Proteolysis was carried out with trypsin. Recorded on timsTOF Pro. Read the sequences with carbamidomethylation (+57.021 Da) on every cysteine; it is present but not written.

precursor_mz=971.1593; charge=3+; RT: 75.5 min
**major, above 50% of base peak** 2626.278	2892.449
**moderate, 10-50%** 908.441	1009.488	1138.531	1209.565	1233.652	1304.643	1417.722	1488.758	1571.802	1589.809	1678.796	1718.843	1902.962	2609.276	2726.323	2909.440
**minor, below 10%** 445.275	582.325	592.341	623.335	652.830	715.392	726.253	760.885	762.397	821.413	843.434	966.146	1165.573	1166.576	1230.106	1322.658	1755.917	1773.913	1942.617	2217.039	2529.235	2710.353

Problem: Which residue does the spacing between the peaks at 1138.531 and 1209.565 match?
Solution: The gap is 71.034, which matches alanine (A), residue mass 71.037.

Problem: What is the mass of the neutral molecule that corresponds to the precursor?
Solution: By the relation M = (m/z − 1.00728) × 3, M is 2910.456 Da.

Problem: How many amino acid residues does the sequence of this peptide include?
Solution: It has 28 residues.

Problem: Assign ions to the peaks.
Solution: y(5) (445.28), y(6) (592.34), y(8) (821.41), y(9) (908.44), y(10) (1009.49), y(11) (1138.53), y(12) (1209.57), y(13) (1322.66), y(16) (1678.80), y(21) (2217.04), y(22)(2+) (1165.57), y(24) (2529.24), y(25) (2626.28), b(6) (582.33), b(12) (1233.65), b(14)(2+) (715.39), b(15) (1589.81), b(17) (1773.91), b(18) (1902.96), y(13)-H2O (1304.64), y(13)-H2O(2+) (652.83), y(25)-NH3 (2609.28), b(15)-H2O (1571.80), b(16)-NH3(2+) (843.43), b(17)-H2O (1755.92)

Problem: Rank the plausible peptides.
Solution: LATPAQINTHVSPVCLAETSDNFAGGLK, probability 99%

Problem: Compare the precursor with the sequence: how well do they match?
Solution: By calculation the m/z is 971.1588, which means an error of +0.5 ppm.